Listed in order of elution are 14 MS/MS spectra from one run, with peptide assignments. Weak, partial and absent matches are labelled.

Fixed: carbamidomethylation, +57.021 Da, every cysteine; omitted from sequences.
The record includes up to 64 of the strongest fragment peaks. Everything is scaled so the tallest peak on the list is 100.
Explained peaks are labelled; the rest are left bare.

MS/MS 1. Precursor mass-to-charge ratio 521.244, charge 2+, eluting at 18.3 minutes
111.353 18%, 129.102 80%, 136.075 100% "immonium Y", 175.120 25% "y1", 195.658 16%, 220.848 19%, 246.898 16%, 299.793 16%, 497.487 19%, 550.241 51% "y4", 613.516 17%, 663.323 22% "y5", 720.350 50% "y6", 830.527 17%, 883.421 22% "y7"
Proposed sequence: GTYGLSCQR (0.95)
PTMs: only the fixed ones
Bonds covered: 5 of 8

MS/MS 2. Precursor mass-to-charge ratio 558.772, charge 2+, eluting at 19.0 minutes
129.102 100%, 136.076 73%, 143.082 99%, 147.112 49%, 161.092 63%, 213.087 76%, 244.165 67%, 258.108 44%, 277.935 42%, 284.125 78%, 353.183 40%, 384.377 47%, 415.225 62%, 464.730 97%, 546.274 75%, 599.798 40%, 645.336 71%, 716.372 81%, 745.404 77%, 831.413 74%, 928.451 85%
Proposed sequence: no confident match

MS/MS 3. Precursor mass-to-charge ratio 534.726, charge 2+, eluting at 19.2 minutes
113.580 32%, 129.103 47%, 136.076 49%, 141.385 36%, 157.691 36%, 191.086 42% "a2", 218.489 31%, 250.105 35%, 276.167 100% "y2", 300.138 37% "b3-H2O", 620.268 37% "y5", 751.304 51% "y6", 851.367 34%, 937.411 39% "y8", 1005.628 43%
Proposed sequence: MSVMNDDTR (0.99)
PTMs: none
Bonds covered: 4 of 8

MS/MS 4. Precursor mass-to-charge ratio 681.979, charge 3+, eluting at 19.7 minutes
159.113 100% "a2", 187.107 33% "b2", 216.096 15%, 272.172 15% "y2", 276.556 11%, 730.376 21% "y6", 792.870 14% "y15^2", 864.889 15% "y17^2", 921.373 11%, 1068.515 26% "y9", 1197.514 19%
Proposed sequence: SVESGGTGDSVSNHESELPR (0.90)
PTMs: none
Bonds covered: 6 of 19

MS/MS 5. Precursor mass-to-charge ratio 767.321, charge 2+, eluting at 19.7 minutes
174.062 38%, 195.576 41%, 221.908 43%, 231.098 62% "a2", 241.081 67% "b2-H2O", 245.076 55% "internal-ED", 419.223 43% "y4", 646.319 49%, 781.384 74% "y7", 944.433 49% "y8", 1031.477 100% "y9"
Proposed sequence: EEDESYNTFNGTK (0.90)
PTMs: none
Bonds covered: 4 of 12

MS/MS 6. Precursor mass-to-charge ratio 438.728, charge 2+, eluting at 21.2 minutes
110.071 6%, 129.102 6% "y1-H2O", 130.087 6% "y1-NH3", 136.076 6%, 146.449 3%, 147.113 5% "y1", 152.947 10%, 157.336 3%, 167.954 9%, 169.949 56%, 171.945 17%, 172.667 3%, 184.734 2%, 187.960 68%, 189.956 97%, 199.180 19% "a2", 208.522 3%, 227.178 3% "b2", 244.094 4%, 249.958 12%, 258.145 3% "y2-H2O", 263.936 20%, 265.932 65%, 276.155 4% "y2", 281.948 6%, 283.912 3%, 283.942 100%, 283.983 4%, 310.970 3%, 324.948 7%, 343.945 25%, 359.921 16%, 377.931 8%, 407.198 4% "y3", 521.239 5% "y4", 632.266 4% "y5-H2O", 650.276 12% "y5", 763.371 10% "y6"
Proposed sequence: LLENMEK (0.90)
PTMs: none
Bonds covered: 6 of 6

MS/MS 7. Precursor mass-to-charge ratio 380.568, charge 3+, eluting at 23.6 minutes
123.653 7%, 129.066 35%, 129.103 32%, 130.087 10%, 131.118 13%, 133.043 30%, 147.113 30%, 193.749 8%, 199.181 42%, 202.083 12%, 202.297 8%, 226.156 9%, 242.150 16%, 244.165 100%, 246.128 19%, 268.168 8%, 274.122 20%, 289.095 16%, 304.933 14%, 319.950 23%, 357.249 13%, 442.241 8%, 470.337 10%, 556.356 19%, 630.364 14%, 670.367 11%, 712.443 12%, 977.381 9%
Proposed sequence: unassigned

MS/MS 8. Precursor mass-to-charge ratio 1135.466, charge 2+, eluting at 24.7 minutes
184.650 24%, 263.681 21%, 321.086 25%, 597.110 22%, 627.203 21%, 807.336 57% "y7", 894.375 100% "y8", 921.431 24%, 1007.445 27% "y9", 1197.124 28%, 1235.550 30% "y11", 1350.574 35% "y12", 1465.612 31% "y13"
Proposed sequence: MSGIGNNMDDNNISGENNMSR (0.90)
PTMs: none
Bonds covered: 6 of 20

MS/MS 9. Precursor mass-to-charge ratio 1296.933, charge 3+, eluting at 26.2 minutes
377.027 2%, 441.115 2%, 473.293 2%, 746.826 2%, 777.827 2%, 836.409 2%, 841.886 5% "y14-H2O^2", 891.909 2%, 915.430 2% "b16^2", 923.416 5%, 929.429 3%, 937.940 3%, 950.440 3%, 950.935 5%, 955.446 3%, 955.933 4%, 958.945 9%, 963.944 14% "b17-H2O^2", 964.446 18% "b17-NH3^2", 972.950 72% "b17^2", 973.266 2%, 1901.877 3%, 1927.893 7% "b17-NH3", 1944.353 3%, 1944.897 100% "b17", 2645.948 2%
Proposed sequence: SLSACNKRVGM[Oxidation]YLEGFDPFNQSTFNNVMEQNFK (0.60)

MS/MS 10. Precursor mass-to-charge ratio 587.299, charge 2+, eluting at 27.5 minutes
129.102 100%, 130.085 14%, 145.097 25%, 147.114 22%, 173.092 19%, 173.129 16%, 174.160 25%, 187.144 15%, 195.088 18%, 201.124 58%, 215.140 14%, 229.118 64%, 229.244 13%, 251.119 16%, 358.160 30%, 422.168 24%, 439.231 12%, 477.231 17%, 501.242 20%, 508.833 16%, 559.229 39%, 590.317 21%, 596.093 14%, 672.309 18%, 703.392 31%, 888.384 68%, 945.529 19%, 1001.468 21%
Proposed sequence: none found

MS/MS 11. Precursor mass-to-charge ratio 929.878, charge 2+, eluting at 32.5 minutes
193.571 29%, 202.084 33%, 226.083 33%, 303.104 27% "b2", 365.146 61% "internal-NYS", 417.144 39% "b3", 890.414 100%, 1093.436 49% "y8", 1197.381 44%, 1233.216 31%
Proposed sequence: [Acetyl]-MENYSVYSCNYQMK (0.60)

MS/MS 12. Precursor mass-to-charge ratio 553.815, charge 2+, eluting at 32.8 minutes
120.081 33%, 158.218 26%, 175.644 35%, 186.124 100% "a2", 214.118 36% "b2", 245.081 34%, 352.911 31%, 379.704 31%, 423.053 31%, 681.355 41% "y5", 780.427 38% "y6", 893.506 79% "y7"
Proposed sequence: NVLVTLYER (0.90)
PTMs: none
Bonds covered: 3 of 8

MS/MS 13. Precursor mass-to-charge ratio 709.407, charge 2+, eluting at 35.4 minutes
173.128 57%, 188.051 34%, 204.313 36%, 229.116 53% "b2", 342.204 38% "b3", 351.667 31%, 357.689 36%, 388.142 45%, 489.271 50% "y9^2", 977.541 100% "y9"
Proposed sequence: VELVPPTPAEIPR (0.80)

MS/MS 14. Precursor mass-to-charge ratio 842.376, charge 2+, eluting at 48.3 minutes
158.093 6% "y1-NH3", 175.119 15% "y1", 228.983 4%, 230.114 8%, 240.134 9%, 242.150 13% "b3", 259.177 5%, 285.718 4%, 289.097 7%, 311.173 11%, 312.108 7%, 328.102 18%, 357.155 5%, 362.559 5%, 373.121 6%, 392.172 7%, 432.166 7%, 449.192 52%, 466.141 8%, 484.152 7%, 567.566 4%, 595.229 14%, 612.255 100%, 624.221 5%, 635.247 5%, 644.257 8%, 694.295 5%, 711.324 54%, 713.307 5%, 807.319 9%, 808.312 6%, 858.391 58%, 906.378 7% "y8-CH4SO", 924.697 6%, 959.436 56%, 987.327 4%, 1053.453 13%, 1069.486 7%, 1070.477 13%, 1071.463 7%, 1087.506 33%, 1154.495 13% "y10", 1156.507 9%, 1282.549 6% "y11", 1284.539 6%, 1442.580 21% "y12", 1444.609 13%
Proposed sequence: LGACQIAM[Oxidation]CATGMQR (0.60); else LGACQIAMCATGM[Oxidation]QR (0.10)
The peaks do not settle the modification site.

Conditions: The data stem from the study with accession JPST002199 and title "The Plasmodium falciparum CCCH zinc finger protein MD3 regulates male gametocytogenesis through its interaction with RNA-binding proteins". Digestion protease: trypsin. Fragmented by HCD.